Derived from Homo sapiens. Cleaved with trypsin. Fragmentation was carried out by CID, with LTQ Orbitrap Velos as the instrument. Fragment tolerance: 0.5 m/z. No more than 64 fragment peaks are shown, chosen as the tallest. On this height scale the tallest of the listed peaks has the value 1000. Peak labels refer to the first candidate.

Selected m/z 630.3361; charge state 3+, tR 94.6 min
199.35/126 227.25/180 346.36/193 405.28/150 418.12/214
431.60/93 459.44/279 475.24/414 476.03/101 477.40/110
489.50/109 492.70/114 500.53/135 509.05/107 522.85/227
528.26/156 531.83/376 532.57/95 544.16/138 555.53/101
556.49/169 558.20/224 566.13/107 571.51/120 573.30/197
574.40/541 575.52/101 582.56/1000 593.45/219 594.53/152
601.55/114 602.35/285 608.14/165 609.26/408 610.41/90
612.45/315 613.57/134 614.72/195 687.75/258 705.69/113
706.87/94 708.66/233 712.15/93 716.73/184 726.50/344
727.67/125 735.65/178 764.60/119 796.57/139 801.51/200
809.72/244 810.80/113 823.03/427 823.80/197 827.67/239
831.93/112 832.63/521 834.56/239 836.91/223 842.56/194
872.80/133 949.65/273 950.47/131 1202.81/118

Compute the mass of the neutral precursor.
Evaluating 3 × (m/z − 1.00728) gives 1887.986 Da.

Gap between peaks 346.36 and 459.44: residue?
Delta = 113.08; match: leucine or isoleucine (L/I) (residue mass 113.08).

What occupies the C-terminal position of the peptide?
K (lysine).

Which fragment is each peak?
199.35 a2; 227.25 b2; 346.36 y4; 418.12 y8²⁺; 459.44 y5; 475.24 y9²⁺; 531.83 y10²⁺; 556.49 b5; 574.40 y6; 575.52 y6 M+1; 582.56 y11²⁺; 726.50 b7; 727.67 b7 M+1; 796.57 y15²⁺; 823.03 y16-H2O²⁺; 827.67 b8; 831.93 y16²⁺; 834.56 y8; 836.91 b16²⁺; 949.65 y9; 950.47 y9 M+1; 1202.81 b11

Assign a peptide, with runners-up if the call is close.
LLAEEAVTLDM[+15.9949]LDLGAAK, probability 99%

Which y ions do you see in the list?
y4, y5, y6, y8, y9, y10, y11, y15 and y16.

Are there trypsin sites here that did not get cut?
It has none.